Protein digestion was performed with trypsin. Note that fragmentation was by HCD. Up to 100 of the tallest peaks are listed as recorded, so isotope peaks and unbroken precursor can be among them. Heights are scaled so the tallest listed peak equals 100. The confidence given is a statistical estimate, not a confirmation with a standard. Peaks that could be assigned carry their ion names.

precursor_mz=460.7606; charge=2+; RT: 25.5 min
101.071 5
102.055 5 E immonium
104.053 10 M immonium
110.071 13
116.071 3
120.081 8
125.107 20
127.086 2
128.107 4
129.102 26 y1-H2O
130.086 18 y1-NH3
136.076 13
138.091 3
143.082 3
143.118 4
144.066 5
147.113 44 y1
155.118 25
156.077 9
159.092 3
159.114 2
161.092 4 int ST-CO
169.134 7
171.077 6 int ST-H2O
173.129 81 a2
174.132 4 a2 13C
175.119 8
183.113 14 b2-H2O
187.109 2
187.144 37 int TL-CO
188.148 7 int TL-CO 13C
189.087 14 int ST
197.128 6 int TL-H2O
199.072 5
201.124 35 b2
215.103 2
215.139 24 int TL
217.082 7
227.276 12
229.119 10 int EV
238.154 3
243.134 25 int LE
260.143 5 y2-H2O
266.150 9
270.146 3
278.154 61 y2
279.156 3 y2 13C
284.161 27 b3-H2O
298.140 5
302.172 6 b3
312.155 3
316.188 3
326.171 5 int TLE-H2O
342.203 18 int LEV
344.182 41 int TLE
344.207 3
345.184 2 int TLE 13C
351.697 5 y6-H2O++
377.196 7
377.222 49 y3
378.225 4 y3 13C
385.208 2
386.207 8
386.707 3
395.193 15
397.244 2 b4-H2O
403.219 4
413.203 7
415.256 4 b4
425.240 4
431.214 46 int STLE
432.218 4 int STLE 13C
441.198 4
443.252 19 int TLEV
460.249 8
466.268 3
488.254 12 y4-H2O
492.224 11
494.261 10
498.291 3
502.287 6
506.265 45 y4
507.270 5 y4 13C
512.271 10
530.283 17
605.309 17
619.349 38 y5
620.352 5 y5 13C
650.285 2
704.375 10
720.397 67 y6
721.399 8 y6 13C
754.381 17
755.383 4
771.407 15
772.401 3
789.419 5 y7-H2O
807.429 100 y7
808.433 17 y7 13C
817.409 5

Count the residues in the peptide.
Its length is 8 residues.

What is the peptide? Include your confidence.
LSTLEVMK - 0.99

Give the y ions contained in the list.
y1, y2, y3, y4, y5, y6 and y7.

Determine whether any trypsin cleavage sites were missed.
None.